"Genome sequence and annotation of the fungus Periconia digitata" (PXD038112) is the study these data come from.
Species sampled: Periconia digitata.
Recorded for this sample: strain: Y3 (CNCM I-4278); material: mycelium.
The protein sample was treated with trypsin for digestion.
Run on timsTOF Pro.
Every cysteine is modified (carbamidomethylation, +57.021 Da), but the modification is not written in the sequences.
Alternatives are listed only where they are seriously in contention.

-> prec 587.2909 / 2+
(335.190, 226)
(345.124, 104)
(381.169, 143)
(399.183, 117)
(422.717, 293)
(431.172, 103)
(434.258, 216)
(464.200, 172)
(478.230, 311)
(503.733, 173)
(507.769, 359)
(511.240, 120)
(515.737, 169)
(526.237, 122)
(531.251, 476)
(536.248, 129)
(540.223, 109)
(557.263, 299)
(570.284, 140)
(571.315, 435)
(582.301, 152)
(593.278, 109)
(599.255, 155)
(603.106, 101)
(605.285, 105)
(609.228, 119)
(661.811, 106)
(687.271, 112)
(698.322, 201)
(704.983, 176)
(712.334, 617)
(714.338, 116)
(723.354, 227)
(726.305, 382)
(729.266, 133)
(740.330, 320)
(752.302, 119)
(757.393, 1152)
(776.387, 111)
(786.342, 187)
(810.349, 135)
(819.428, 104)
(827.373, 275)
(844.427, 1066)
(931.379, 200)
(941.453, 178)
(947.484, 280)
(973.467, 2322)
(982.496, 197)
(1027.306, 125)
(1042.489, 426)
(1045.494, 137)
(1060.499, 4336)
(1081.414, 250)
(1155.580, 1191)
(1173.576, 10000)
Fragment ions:
- y_3, 335.19
- y_4, 434.26
- y_5, 571.32
- y_6, 757.39
- y_7, 844.43
- y_7^2+, 422.72
- y_8, 973.47
- y_9, 1060.50
- b_6, 740.33
- y_8-H2O^2+, 478.23
- y_9-H2O, 1042.49
- b_4-H2O, 399.18
- a_6, 712.33
- p, 1173.58
ID: ISESWHVTSK
Conf.: almost certain
Formula: C52H80N14O17
Theoretical neutral mass: 1172.5826 Da
Share of listed intensity explained: 72%
Backbone bonds with an ion: 7 of 9
From protein: Copper transport protein (PDIGIT_LOCUS8110, A0A9W4UFH1)
Taxon: Periconia digitata
Measured neutral mass: 1172.567 Da
Specificity: one end was not made by the enzyme
Order not fixed by the main ion series: T8-K10